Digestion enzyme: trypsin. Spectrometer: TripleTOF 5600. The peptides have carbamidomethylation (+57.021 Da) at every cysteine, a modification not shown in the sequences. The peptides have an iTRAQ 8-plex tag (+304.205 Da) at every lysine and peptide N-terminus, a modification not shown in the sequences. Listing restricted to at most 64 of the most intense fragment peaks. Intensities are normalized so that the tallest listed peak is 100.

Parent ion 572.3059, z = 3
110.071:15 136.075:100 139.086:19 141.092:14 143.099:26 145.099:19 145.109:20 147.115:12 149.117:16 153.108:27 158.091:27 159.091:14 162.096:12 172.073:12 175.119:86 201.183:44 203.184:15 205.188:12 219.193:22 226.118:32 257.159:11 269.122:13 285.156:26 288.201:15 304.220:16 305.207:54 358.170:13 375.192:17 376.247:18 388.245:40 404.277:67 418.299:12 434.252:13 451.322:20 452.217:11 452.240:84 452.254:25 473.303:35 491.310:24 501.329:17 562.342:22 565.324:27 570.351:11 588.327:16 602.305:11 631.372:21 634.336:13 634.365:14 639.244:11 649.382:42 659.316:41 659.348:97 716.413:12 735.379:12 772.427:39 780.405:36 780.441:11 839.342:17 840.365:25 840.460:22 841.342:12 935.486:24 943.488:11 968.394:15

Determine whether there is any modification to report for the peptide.
Yes, modified as follows: oxidation on M1.

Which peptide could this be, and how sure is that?
M(ox)LSQYLGNIAER (prob. 0.99)

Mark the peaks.
136.075 imm(Y); 659.348 y6; 175.119 y1; 772.427 y7; 565.324 b2; 158.091 y1-NH3; 285.156 int. LGN; 452.254 b1; 935.486 y8; 501.329 b2-CH4SO; 375.192 y3; 634.365 b3-H2O; 358.170 y3-NH3; 943.488 b5

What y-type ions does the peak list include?
y1, y3, y6, y7 and y8.

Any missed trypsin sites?
Zero.